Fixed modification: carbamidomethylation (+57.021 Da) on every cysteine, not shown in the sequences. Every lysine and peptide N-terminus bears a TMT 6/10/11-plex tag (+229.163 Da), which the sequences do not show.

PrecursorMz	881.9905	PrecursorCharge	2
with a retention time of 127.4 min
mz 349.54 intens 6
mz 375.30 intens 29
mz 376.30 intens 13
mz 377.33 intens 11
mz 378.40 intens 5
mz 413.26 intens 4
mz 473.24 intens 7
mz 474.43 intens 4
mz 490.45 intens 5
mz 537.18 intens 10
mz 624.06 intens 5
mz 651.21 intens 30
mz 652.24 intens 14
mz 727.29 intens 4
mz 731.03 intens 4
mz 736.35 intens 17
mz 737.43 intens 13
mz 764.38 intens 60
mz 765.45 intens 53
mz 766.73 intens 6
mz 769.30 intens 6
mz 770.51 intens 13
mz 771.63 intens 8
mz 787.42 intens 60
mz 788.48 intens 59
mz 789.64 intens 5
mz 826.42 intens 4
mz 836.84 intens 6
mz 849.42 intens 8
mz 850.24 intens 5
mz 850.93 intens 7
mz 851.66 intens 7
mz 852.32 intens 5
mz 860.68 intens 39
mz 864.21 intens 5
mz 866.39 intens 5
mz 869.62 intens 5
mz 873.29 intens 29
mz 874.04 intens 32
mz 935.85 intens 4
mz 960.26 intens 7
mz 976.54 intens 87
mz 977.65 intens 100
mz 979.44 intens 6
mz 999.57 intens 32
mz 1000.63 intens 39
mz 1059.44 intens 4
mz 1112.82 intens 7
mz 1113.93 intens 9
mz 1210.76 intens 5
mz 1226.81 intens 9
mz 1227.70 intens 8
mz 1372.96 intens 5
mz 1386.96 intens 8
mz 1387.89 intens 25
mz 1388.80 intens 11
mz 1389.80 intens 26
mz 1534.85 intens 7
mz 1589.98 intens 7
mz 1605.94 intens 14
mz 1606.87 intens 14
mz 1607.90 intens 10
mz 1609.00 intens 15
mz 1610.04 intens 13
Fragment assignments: 375.30: y_3 +TVR | 490.45: y_4 +D | 787.42: y_7 +PTV | 999.57: y_9 +LV | 1226.81: y_11 +NI | 537.18: b_2 +FC | 651.21: b_3 +N | 764.38: b_4 +I | 976.54: b_6 +LV | 473.24: y_4-NH3 | 736.35: a_4 | 849.42: a_5 | 873.29: precursor-H2O²⁺ | 652.24: b_3 13C | 1227.70: y_11 13C
Top candidate: FCNILVPTVDTVR [99%]
PTMs: only the fixed ones
Explained intensity: 37%
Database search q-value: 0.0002
Source protein: Dynein-1-alpha heavy chain (PAPYR_6141, A0ABQ8UIC2)
Location: 2581-2593
Taxon: Paratrimastix pyriformis
Residues the ladder does not order: F1-C2, L5-V6, P7-V9, T11-R13

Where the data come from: Sample from Paratrimastix pyriformis. Recorded for this sample: material: cells; tmt channels: differential centrifugation subcellular fractions (LOPIT). Digested with trypsin. Fragment spectra were generated by CID and measured on Orbitrap Fusion. Fragment tolerance: 0.5 m/z.